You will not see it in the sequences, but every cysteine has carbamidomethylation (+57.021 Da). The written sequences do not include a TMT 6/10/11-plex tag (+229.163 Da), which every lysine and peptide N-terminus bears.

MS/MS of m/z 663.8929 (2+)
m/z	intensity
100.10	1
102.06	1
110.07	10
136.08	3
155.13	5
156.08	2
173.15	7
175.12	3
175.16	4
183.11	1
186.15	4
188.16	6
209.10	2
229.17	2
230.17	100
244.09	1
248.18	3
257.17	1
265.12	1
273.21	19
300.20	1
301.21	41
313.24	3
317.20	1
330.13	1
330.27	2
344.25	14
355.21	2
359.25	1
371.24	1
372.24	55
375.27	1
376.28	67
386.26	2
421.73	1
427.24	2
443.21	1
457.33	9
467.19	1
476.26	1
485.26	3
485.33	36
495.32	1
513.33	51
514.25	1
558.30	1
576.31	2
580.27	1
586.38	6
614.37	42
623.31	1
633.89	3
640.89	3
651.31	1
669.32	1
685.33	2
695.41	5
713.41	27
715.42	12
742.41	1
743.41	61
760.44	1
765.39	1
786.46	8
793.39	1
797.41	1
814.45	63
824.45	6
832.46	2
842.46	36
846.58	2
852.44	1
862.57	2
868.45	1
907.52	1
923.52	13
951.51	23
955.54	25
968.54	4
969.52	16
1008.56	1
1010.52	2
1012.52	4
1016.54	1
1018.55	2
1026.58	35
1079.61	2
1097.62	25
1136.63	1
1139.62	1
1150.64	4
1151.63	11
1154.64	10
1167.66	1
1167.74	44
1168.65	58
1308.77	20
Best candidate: AAIEEAHK - firm, 99%
Modified residues: only the fixed ones
Chemical formula: C53[13C]8H101N13[15N]2O17
Theoretical neutral mass: 1325.7709 Da
Mass error: +0.3 ppm
Source protein: 3-hexulose-6-phosphate synthase (SAV0570, Q99W39)
Location: 94-101
Measured neutral mass: 1325.771 Da
Order not shown by the fragments: none
Annotated peaks: 230.17 (whole tag); 376.28 (y1); 814.45 (b6); 743.41 (b5); 372.24 (b2); 513.33 (y2); 614.37 (b4); 301.21 (b1); 485.33 (b3); 842.46 (y5); 1026.58 (y7); 713.41 (y4); 955.54 (y6); 951.51 (b7); 273.21 (a1); 344.25 (a2); 923.52 (a7); 715.42 (a5); 110.07 (immonium H); 457.33 (a3); 786.46 (a6); 824.45 (y5-H2O); 586.38 (a4); 695.41 (y4-H2O); 209.10 (int AH); 495.32 (y2-H2O); 467.19 (int EEAH); 102.06 (immonium E); 1008.56 (y7-H2O); 421.73 (y5²⁺); 476.26 (b7²⁺); 359.25 (y1-NH3); 443.21 (int AIEE); 330.13 (int EEA)

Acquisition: Species sampled: Staphylococcus aureus. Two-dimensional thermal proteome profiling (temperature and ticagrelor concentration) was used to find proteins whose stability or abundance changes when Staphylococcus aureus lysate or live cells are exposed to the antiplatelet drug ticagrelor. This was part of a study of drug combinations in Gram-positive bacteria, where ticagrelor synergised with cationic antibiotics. Sample details: tmt mix: ticagrelor doses and temperatures (2D thermal proteome profiling). Cleavage enzyme: trypsin. Acquisition was done on Q Exactive.